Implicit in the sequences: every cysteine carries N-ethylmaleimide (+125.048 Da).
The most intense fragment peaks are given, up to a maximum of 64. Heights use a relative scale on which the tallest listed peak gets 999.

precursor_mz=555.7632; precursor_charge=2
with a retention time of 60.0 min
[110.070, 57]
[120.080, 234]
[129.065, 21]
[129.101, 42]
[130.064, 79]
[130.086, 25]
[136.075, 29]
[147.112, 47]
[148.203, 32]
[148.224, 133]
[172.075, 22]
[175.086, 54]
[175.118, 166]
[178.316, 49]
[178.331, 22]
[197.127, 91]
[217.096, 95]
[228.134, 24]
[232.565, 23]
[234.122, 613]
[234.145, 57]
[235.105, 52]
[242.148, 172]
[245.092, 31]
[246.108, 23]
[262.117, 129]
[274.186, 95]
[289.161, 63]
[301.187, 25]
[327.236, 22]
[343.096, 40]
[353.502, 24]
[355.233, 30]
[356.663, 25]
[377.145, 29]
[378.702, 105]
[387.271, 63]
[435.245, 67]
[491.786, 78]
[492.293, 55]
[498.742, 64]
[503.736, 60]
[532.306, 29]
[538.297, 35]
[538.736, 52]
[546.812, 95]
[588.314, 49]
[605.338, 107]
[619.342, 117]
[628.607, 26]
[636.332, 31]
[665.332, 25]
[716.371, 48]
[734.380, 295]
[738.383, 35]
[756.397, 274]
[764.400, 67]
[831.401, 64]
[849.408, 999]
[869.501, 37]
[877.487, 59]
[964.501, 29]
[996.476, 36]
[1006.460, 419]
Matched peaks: [(849.41, "y6"), (234.12, "a2"), (734.38, "y5"), (120.08, "Imm-F"), (175.12, "y1"), (262.12, "b2"), (605.34, "y4"), (274.19, "y2"), (831.40, "y6-H2O"), (498.74, "y7 2+"), (387.27, "y3"), (588.31, "y4-NH3"), (716.37, "y5-H2O"), (996.48, "y7"), (245.09, "b2-NH3"), (377.15, "b3")]
Best hit: NFDEW[+31.9898]IVR
Probability correct: 0.90
Could also be: -
Modified residues: dioxidation on W5; Molecular formula: C50H71N13O16; Mass error: -2.1 ppm; Backbone bonds with an ion: 7 of 7; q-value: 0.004; Precursor neutral mass: 1109.512 Da

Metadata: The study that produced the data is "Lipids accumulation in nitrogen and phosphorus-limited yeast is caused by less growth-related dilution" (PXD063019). Organisms in this study: Yarrowia lipolytica and Rhodotorula toruloides. Conditions of this sample: strain: IFO0880; material: cells; method: label-free data-dependent acquisition, Orbitrap Fusion Lumos. Digestion was done with trypsin. The data were collected using HCD fragmentation.